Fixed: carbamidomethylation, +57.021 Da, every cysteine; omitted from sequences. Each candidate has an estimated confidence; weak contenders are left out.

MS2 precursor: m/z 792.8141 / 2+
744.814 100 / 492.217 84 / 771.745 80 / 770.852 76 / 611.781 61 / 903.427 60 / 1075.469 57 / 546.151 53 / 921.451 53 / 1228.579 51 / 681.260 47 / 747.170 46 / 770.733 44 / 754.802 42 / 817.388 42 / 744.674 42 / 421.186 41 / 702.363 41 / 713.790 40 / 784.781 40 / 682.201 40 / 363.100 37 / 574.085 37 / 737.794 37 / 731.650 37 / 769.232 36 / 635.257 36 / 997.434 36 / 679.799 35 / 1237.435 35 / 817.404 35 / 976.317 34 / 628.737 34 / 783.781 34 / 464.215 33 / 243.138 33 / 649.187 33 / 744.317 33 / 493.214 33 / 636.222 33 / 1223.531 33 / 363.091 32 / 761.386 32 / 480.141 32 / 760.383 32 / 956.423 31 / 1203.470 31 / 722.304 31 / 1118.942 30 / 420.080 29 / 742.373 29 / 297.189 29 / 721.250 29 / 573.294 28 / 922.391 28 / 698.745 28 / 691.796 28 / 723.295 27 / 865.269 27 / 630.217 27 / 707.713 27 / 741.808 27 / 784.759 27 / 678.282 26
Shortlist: {"DSCFGDSGGPLACNK": "99%"}
Modifications: only the fixed ones | Theoretical neutral mass: 1583.6344 Da | Mass error: -13.1 ppm | Matched intensity: 20% | Cleavages seen: 8 of 14
Fragment ions: 421.186 y3 | 492.217 y4 | 702.363 y6 | 903.427 y9 | 1075.469 y11 | 611.781 y12 2+ | 691.796 y13 2+ | 363.100 b3 | 682.201 b6 | 769.232 b7 | 865.269 b9-H2O

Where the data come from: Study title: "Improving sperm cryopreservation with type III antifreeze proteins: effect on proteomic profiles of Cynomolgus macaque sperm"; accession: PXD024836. Proteins were cut into peptides with trypsin. The instrument used was timsTOF Pro.